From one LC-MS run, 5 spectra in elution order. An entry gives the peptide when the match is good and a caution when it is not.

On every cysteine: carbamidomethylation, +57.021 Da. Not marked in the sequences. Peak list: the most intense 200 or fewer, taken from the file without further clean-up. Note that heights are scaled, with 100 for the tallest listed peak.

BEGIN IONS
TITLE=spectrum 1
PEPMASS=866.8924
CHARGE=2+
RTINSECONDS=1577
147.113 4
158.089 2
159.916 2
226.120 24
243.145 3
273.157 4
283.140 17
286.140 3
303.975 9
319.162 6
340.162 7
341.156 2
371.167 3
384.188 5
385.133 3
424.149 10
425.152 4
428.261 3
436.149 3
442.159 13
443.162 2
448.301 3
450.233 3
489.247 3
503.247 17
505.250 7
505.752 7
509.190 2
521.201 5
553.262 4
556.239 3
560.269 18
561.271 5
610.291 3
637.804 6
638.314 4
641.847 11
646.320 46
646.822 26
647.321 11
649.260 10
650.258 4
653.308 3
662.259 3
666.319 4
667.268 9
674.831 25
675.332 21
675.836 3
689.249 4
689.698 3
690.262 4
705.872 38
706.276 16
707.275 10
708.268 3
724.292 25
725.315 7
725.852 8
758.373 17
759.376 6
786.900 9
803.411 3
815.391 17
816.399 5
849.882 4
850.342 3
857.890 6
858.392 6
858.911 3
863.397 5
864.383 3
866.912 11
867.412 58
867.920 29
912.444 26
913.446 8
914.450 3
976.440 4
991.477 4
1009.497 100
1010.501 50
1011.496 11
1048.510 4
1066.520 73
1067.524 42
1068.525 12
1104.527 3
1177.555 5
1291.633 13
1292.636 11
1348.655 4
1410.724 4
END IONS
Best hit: N(-nh3)GETGPQGPPGPTGPSGDK
Reliability: leaning
Runners-up: nothing close
Ion assignments: 147.113 [y1], 319.162 [y3], 503.247 [y5], 560.269 [y6], 758.373 [y8], 815.391 [y9], 912.444 [y10], 1009.497 [y11], 505.250 [y11(2+)], 1066.520 [y12], 1291.633 [y14], 646.320 [y14(2+)], 1348.655 [y15], 674.831 [y15(2+)], 385.133 [b4], 442.159 [b5], 667.268 [b7], 724.292 [b8], 1048.510 [y12-H2O], 1177.555 [y13-NH3], 637.804 [y14-NH3(2+)], 666.319 [y15-NH3(2+)], 424.149 [b5-H2O], 521.201 [b6-H2O], 649.260 [b7-H2O], 706.276 [b8-H2O], 857.890 [prec-H2O(2+)], 226.120 [internal PQ], 283.140 [internal GPQ], 340.162 [internal GPQG], 384.188 [internal TGPQ], 450.233 [internal PPGPT], 425.152 [b5-H2O iso1], 443.162 [b5 iso1], 505.752 [y11(2+) iso1], 561.271 [y6 iso1], 646.822 [y14(2+) iso1], 647.321 [y14(2+) iso2], 650.258 [b7-H2O iso1], 675.332 [y15(2+) iso1], 675.836 [y15(2+) iso2], 707.275 [b8-H2O iso1], 759.376 [y8 iso1], 816.399 [y9 iso1], 858.392 [prec-H2O(2+) iso1], 913.446 [y10 iso1], 914.450 [y10 iso2], 1010.501 [y11 iso1], 1011.496 [y11 iso2], 1067.524 [y12 iso1], 1068.525 [y12 iso2], 1292.636 [y14 iso1]

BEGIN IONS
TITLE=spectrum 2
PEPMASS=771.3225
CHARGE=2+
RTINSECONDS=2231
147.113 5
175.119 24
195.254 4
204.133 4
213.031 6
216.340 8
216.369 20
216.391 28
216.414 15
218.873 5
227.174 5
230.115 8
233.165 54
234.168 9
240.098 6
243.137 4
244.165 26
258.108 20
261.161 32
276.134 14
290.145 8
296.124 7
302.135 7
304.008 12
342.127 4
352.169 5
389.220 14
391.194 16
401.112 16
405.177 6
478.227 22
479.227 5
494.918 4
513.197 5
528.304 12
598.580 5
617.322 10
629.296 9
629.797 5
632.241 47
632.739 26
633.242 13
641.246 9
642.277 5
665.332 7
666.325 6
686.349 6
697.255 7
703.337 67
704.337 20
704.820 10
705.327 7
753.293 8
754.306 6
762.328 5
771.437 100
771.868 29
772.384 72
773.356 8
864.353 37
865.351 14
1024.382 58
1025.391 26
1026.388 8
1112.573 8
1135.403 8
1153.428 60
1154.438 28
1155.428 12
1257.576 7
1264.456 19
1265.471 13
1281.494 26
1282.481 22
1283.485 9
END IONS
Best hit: LFQECCPQ(deam)STDR
Reliability: confident
Runners-up: nothing close
Modified residues: deamidation on Q8
From protein: Heterogeneous nuclear ribonucleoprotein K (HNRNPK, Q3T0D0)
Ion assignments: 175.119 [y1], 290.145 [y2], 391.194 [y3], 478.227 [y4], 864.353 [y7], 1024.382 [y8], 1153.428 [y9], 1281.494 [y10], 641.246 [y10(2+)], 261.161 [b2], 389.220 [b3], 1135.403 [y9-H2O], 1264.456 [y10-NH3], 632.241 [y10-H2O(2+)], 233.165 [a2], 762.328 [prec-H2O(2+)], 230.115 [internal QE-CO], 240.098 [internal QE-H2O], 258.108 [internal QE], 276.134 [internal FQ], 405.177 [internal FQE], 234.168 [a2 iso1], 479.227 [y4 iso1], 632.739 [y10-H2O(2+) iso1], 633.242 [y10-H2O(2+) iso2], 865.351 [y7 iso1], 1025.391 [y8 iso1], 1026.388 [y8 iso2], 1154.438 [y9 iso1]

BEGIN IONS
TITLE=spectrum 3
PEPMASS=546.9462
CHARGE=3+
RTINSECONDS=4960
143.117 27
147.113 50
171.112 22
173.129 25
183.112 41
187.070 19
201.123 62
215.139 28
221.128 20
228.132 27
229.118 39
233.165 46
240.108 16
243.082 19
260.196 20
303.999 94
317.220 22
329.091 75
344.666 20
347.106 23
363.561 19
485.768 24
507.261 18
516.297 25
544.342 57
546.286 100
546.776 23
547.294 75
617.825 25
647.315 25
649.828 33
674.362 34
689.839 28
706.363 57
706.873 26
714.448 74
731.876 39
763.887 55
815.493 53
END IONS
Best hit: EGCLEAYTGIVQGLK selected as M+1
Reliability: confident
Runners-up: nothing close
Modified residues: only the fixed ones
From protein: Importin subunit beta-1 (KPNB1, E1BFV0)
Ion assignments: 147.113 [y1], 260.196 [y2], 317.220 [y3], 544.342 [y5], 714.448 [y7], 815.493 [y8], 187.070 [b2], 347.106 [b3], 516.297 [y10-H2O(2+)], 329.091 [b3-H2O]

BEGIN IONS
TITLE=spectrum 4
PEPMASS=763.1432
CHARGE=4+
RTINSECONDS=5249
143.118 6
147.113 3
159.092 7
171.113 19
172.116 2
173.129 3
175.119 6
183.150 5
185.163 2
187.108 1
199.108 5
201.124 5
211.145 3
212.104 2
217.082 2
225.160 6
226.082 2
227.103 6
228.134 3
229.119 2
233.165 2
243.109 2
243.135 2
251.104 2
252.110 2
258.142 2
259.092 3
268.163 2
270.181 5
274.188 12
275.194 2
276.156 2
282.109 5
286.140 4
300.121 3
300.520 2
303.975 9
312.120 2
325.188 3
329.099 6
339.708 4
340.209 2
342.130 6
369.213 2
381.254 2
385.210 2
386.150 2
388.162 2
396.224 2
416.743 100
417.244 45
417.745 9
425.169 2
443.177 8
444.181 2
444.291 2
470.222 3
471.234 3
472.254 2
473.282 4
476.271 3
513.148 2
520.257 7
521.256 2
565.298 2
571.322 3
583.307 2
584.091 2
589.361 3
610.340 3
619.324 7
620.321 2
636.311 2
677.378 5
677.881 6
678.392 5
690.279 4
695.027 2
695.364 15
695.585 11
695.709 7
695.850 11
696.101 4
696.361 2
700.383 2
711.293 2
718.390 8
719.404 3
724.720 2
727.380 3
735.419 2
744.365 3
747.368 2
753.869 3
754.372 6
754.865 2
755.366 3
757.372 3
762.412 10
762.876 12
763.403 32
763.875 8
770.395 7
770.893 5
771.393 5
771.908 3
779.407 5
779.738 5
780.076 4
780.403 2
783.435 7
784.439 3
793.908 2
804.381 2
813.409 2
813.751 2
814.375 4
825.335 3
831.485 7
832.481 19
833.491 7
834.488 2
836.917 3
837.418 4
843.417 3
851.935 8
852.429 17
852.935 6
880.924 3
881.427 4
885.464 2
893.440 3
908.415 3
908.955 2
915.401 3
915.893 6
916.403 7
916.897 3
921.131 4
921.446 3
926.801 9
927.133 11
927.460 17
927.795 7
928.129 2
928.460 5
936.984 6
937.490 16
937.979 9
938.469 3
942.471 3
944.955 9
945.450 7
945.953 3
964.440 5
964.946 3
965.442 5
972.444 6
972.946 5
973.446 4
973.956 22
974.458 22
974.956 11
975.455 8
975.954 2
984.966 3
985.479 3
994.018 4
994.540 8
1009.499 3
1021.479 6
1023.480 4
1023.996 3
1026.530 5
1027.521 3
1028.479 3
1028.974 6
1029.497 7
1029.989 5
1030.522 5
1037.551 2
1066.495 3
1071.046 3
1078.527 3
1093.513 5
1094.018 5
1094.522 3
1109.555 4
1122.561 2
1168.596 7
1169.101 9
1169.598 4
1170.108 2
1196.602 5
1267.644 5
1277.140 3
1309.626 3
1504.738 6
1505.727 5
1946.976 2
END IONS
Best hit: VAVPEDTPVGAELLHVEASDADPGPHGLVR selected as M+2
Reliability: tentative
Runners-up: nothing close
Ion assignments: 175.119 [y1], 274.188 [y2], 444.291 [y4], 339.708 [y6(2+)], 735.419 [y7], 832.481 [y8], 416.743 [y8(2+)], 695.027 [y20(3+)], 1168.596 [y23(2+)], 779.407 [y23(3+)], 926.801 [y27(3+)], 171.113 [b2], 270.181 [b3], 1267.644 [y25-H2O(2+)], 143.118 [a2], 228.134 [internal VGA], 325.188 [internal PVGA], 342.130 [internal PED], 443.177 [internal PEDT], 172.116 [b2 iso1], 340.209 [y6(2+) iso1], 417.244 [y8(2+) iso1], 417.745 [y8(2+) iso2], 444.181 [internal PEDT iso1], 695.364 [y20(3+) iso1], 779.738 [y23(3+) iso1], 780.076 [y23(3+) iso2], 780.403 [y23(3+) iso3], 833.491 [y8 iso1], 834.488 [y8 iso2], 927.133 [y27(3+) iso1], 927.460 [y27(3+) iso2], 927.795 [y27(3+) iso3], 1169.101 [y23(2+) iso1], 1169.598 [y23(2+) iso2], 1170.108 [y23(2+) iso3]

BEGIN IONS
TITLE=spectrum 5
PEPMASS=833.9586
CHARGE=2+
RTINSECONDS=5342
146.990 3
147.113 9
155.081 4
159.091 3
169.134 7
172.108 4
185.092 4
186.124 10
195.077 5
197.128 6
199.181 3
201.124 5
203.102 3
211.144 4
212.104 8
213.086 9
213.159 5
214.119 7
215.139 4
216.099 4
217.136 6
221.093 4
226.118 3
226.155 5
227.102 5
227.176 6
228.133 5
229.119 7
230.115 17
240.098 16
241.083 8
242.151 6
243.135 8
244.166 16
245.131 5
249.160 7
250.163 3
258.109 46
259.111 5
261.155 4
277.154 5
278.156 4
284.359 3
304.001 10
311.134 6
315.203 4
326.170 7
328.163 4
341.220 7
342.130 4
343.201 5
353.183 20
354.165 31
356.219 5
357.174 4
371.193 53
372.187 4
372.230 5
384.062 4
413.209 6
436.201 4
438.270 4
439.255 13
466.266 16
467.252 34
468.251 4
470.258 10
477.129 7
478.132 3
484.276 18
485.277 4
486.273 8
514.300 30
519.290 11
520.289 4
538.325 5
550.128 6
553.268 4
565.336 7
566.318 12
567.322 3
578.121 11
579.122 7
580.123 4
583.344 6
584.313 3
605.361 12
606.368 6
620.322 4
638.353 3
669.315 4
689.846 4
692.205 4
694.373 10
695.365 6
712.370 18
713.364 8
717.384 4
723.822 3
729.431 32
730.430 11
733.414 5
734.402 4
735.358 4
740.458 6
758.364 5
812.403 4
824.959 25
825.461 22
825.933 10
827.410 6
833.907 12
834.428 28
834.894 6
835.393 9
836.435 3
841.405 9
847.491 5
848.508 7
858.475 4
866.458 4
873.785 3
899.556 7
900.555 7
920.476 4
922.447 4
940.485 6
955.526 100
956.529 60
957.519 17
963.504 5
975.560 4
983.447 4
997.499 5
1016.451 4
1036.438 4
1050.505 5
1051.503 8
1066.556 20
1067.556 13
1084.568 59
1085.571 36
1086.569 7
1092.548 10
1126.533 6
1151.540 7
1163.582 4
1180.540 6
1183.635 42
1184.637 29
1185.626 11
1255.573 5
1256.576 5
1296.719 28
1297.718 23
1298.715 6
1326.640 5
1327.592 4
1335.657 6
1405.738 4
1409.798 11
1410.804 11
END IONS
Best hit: LINSLYPPGQ(deam)EPIPK
Reliability: leaning
Runners-up: LIN(deam)SLYPPGQEPIPK - doubtful
The peaks do not settle the modification site.
From protein: Transgelin-3 (TAGLN3, Q3ZBY2)
Ion assignments (best match): 147.113 [y1], 244.166 [y2], 583.344 [y5], 866.458 [y8], 227.176 [b2], 341.220 [b3], 955.526 [b9], 1084.568 [b10], 226.155 [y2-H2O], 565.336 [y5-H2O], 566.318 [y5-NH3], 694.373 [y6-H2O], 695.365 [y6-NH3], 1066.556 [b10-H2O], 1405.738 [b13-H2O], 199.181 [a2], 824.959 [prec-H2O(2+)], 567.322 [y5-NH3 iso1], 825.461 [prec-H2O(2+) iso1], 956.529 [b9 iso1], 1067.556 [b10-H2O iso1], 1085.571 [b10 iso1], 1086.569 [b10 iso2]

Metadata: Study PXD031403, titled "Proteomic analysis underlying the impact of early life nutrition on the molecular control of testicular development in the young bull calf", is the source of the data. The sample was prepared from Bos taurus. Experimental condition: material: testes parenchyma. Proteins were proteolysed with trypsin. The peptide ions were fragmented by HCD; the mass spectrometer was Q Exactive.